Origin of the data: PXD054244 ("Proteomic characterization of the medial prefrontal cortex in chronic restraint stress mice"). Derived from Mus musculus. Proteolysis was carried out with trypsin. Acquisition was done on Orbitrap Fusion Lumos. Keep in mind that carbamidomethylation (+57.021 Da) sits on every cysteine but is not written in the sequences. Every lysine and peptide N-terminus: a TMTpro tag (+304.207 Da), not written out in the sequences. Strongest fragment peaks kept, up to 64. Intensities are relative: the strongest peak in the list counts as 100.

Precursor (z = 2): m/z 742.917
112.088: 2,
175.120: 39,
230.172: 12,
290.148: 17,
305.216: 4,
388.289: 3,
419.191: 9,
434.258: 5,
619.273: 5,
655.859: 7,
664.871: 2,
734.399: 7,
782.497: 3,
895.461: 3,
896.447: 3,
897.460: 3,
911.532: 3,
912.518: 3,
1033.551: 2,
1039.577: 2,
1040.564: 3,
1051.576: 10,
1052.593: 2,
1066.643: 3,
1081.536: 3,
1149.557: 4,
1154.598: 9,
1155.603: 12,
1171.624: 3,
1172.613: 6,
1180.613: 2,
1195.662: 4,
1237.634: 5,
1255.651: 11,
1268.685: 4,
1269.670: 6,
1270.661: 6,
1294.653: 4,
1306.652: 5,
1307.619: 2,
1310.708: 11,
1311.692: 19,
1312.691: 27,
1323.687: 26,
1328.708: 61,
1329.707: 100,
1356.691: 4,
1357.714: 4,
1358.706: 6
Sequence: EKAEEDR
Confidence in the match: 98%
Could also be: none close
PTMs: only the fixed ones
Elemental formula: C50[13C]14H107N13[15N]4O22
Theoretical neutral mass: 1483.8128 Da
Explained intensity: 24%
Bonds covered: 5 of 6
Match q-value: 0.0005
Protein match: ATPase inhibitor, mitochondrial (Atp5if1, O35143)
Position in protein: 51-57
Species: Mus musculus
Stretches of unproven order: A3-E4
Ions assigned: 112.088 Imm-R-NH3, 175.120 y1, 290.148 y2, 305.216 tag ion, 419.191 y3, 434.258 b1, 619.273 y5, 655.859 b6²⁺, 734.399 parent-NH3²⁺, 1033.551 y6-H2O, 1051.576 y6, 1066.643 b4, 1310.708 b6